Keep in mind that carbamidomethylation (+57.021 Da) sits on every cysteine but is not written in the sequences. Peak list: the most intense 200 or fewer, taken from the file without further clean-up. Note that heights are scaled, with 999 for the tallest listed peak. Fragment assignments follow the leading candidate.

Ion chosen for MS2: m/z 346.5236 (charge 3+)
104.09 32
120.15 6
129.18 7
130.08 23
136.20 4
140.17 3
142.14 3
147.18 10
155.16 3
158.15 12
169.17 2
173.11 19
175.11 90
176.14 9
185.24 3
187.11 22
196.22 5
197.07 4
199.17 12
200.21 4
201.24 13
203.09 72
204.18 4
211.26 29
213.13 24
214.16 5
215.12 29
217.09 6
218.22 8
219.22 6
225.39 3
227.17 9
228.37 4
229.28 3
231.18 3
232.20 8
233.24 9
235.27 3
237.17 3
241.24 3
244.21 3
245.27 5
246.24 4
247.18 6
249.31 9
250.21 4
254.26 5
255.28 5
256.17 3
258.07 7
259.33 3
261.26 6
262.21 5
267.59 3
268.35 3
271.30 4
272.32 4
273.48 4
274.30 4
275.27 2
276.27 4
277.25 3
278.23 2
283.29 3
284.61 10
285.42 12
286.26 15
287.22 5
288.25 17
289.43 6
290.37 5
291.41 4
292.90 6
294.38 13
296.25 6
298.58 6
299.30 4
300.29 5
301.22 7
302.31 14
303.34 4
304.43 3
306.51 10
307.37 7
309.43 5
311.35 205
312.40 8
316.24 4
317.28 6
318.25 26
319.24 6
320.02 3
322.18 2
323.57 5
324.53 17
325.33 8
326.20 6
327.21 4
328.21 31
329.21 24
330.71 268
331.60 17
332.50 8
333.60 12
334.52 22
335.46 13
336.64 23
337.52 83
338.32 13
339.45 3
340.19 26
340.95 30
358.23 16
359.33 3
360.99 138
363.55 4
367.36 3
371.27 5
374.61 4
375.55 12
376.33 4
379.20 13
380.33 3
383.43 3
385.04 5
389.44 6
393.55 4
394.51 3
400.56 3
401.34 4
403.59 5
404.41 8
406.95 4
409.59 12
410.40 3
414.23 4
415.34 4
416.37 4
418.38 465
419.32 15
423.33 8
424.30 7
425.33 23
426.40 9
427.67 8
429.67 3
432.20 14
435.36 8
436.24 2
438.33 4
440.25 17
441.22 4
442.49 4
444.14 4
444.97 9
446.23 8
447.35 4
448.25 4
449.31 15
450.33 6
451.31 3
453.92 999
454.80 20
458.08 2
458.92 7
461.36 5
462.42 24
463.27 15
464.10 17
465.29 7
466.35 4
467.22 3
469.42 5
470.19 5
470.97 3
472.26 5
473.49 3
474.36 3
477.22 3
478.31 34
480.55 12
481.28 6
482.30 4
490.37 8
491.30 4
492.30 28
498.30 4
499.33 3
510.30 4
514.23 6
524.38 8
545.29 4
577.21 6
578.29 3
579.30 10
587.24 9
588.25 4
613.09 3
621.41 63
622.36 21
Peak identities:
175.11,y1
425.33,y3
213.13,y3²⁺
621.41,y5
311.35,y5²⁺
360.99,y6²⁺
418.38,y7²⁺
453.92,y8²⁺
203.09,b2
318.25,b3
622.36,y5+i
Best hit: MADVPVHLR (confidence 0.99)
Chemical formula: C45H76N14O12S | Theoretical neutral mass: 1036.5488 Da | Matched intensity: 54% | Bonds covered: 6 of 8 | Neutral mass: 1036.549 Da | Order not fixed by the main ion series: P5-V6, H7-L8

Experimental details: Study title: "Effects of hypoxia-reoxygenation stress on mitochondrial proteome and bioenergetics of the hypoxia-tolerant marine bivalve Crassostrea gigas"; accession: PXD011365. Sample origin: Magallana gigas. Sample conditions: material: gill mitochondria; extract: phosphoprotein-enriched mitochondrial proteins. The protease here was trypsin. Fragment tolerance: 0.5 m/z.